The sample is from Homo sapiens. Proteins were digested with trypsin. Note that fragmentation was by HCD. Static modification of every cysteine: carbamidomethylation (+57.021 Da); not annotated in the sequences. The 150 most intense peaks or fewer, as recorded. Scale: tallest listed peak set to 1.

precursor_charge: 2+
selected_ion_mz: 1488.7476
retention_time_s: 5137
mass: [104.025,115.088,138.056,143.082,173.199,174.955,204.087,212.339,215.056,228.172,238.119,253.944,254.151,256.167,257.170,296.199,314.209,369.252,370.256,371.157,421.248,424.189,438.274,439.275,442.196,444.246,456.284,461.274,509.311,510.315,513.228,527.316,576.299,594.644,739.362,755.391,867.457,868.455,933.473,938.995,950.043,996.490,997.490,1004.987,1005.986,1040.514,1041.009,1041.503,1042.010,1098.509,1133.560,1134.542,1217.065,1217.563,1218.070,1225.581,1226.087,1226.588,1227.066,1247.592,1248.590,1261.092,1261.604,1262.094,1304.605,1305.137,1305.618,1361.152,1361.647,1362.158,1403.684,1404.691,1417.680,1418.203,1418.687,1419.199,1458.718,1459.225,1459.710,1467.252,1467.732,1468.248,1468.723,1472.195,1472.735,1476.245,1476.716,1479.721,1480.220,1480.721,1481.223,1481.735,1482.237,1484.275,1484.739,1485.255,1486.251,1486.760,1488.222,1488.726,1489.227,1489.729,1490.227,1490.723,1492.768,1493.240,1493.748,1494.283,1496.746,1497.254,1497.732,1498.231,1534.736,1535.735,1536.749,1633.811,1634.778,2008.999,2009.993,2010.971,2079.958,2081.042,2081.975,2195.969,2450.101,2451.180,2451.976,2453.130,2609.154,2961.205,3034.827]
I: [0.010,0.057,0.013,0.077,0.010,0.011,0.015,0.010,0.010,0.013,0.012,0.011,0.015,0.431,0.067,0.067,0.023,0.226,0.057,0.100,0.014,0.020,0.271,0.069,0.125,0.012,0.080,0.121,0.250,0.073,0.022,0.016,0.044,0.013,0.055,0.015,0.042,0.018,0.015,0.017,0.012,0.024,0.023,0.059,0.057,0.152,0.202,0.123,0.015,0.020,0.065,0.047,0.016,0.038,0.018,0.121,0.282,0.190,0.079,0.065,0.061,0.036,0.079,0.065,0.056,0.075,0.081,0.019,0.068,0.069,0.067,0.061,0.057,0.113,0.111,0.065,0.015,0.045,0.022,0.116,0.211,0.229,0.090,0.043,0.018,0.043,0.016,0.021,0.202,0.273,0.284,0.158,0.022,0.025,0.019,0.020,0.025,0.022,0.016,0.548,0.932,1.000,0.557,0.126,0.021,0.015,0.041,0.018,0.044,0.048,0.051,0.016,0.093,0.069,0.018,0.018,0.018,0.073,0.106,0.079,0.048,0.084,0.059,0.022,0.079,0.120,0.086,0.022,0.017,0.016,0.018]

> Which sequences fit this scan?
- [+43.0058]-VIISAPSADAPMFVMGVNHEKYDNSLK, probability 0.99

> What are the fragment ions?
y4 461.274, y5 576.299, y6 739.362, y7 867.457, y8 996.490, y9 1133.560, y10 1247.592, y12 1403.684, y13 1534.736, y14 1633.811, y17 2008.999, y17(2+) 1004.987, y18 2079.958, y18(2+) 1040.514, y22 2450.101, y22(2+) 1225.581, y23(2+) 1261.092, y24(2+) 1304.605, y25(2+) 1361.152, y26(2+) 1417.680, b1 143.082, b2 256.167, b3 369.252, b4 456.284, b5 527.316, y4-NH3 444.246, y22-NH3(2+) 1217.065, b4-H2O 438.274, b5-H2O 509.311, a1 115.088, a2 228.172, prec-H2O(2+) 1479.721, prec-NH3(2+) 1480.220, prec(2+) 1488.726, int. IIS-H2O 296.199, int. IIS 314.209, int. PSAD 371.157, int. PSADA 442.196, b2 13C 257.170, b3 13C 370.256, b4-H2O 13C 439.275, b5-H2O 13C 510.315, y7 13C 868.455, y8 13C 997.490, y18(2+) 13C 1041.009, y18(2+) 13C2 1041.503, y18(2+) 13C3 1042.010, y22-NH3(2+) 13C 1217.563, y22-NH3(2+) 13C2 1218.070, y22(2+) 13C 1226.087, y22(2+) 13C2 1226.588, y10 13C 1248.590, y23(2+) 13C 1261.604, y12 13C 1404.691, prec-NH3(2+) 13C 1480.721, prec-NH3(2+) 13C2 1481.223, prec-NH3(2+) 13C3 1481.735, prec(2+) 13C 1489.227, prec(2+) 13C2 1489.729, prec(2+) 13C3 1490.227, y13 13C 1535.735, y13 13C2 1536.749, y17 13C 2009.993

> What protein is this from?
Glyceraldehyde-3-phosphate dehydrogenase (GAPDH, P04406), residues 119 to 145.

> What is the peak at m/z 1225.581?
The m/z 1225.581 peak is y22(2+), meaning the last 22 residues (PSADAPMFVMGVNHEKYDNSLK), charge 2+.

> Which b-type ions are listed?
b1, b2, b3, b4 and b5.